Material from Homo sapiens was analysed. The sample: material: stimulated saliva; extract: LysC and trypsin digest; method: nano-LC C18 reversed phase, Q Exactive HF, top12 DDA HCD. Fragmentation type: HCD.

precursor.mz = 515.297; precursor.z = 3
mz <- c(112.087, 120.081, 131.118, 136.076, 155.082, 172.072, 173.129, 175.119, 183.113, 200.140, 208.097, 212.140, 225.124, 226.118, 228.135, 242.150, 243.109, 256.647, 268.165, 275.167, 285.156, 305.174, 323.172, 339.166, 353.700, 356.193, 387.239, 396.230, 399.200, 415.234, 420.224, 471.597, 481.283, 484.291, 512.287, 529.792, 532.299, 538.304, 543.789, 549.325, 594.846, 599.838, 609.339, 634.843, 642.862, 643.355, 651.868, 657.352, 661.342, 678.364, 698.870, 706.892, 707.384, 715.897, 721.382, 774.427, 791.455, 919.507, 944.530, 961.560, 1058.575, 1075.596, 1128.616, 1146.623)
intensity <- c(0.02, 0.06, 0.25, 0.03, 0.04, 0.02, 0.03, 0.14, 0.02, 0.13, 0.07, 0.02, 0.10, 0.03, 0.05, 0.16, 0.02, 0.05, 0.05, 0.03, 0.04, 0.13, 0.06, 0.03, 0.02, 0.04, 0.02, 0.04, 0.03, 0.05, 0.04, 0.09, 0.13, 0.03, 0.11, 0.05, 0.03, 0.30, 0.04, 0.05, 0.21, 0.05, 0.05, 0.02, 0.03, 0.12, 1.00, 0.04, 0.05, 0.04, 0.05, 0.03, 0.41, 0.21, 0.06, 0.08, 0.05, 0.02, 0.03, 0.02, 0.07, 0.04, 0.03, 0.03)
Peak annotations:
mz,ion
112.087,imm(R-NH3)
120.081,imm(F)
172.072,internal NG
175.119,y1
200.140,internal NI-CO
225.124,b2-NH3
228.135,internal NI
242.150,b2
243.109,internal QN
275.167,y4++
285.156,internal ING
339.166,b3-NH3
356.193,b3
396.230,y6++
399.200,internal NING
481.283,y8++
529.792,y9-NH3++
532.299,y4-NH3
538.304,y9++
549.325,y4
594.846,y10++
642.862,y11-H2O++
643.355,y11-NH3++
651.868,y11++
661.342,y5-NH3
678.364,y5
706.892,y12-H2O++
707.384,y12-NH3++
715.897,y12++
774.427,y6-NH3
791.455,y6
944.530,y8-NH3
961.560,y8
1058.575,y9-NH3
1075.596,y9
Matches:
1. LQNINGIIEAFRR (prob. 99%)
PTMs: none
Calculated monoisotopic mass: 1542.8631 Da
Cleavages seen: 9 of 12
Protein: Cornulin (CRNN, Q9UBG3)
Residues: 5-17